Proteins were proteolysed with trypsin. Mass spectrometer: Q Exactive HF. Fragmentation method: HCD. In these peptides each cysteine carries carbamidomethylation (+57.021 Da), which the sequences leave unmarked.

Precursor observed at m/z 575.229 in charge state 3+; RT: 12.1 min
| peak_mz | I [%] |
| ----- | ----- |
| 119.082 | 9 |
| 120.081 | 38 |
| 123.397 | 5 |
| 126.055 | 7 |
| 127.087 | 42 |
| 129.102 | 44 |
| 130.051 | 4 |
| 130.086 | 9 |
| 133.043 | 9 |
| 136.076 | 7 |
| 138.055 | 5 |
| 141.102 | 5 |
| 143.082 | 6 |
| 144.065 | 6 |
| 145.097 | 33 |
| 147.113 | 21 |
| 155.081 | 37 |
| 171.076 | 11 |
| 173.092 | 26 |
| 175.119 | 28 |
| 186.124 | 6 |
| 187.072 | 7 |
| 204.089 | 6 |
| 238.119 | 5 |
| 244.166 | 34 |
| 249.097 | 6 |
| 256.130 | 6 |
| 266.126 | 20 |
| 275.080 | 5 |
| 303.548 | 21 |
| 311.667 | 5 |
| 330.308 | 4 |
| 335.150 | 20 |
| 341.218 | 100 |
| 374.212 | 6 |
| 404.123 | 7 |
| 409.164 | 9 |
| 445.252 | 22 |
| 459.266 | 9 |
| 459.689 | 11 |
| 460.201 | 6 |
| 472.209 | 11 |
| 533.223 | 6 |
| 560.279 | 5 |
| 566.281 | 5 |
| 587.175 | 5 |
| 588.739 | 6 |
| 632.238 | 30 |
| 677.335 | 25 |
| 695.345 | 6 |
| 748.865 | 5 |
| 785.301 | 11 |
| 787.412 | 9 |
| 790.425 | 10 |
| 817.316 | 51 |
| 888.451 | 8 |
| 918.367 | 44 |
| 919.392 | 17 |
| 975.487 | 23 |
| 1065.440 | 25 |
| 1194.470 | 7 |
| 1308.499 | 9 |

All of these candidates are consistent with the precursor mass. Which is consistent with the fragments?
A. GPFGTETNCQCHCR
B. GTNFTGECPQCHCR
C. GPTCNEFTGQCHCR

Choose C, GPTCNEFTGQCHCR.

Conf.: high
Fragment matches: 175.119 (y(1)), 335.150 (y(2)), 472.209 (y(3)), 632.238 (y(4)), 817.316 (y(6)), 409.164 (y(6)^2+), 918.367 (y(7)), 459.689 (y(7)^2+), 1065.440 (y(8)), 533.223 (y(8)^2+), 1194.470 (y(9)), 1308.499 (y(10)), 785.301 (y(12)^2+), 155.081 (b(2)), 256.130 (b(3)), 588.739 (y(9)-18^2+), 238.119 (b(3)-18), 127.087 (a(2)), 275.080 (internal CN), 404.123 (internal CNE), 120.081 (Imm-F), 133.043 (Imm-C(cam))